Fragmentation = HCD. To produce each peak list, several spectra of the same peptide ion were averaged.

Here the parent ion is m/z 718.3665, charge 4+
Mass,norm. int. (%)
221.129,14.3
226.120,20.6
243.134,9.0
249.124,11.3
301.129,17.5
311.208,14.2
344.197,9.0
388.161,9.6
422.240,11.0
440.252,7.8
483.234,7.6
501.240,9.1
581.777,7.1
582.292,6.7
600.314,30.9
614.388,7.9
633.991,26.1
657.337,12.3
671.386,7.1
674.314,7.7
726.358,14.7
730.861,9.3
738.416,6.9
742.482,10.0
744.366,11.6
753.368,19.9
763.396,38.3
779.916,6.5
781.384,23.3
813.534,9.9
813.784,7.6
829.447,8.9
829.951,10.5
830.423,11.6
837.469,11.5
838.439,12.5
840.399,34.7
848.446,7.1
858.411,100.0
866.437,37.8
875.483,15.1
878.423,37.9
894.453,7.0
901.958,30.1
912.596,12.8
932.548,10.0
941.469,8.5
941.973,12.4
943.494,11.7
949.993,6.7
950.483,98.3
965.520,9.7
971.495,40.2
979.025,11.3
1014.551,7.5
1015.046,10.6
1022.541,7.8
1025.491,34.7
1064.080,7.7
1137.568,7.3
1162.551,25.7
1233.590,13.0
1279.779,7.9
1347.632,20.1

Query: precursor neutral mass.
It is 2869.437 Da, since (m/z − 1.00728) × 4 gives that value.

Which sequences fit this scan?
YHSLVGSNIPAGLTINAHFN(deam)GMVMAVR
How sure: 99%
Could also be: none

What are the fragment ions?
mz,ion
858.411,b8
950.483,y18++
971.495,b9
763.396,y7
878.423,y8
866.437,y16++
1025.491,y9
840.399,b8-H2O
600.314,b5
901.958,y17++
633.991,y18+++
1162.551,y10
781.384,y14++
226.120,internal PAG
1347.632,y12
301.129,b2
726.358,b7-H2O
1233.590,y11
941.973,y18-NH3++
657.337,b6
943.494,a9
744.366,b7
830.423,a8
388.161,b3
730.861,y13++
941.469,y18-H2O++
440.252,internal PAGLT
674.314,y12++
483.234,b4-H2O
581.777,y10++

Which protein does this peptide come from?
Bifunctional protein TrpGD (trpGD, P00904), residues 132 to 158.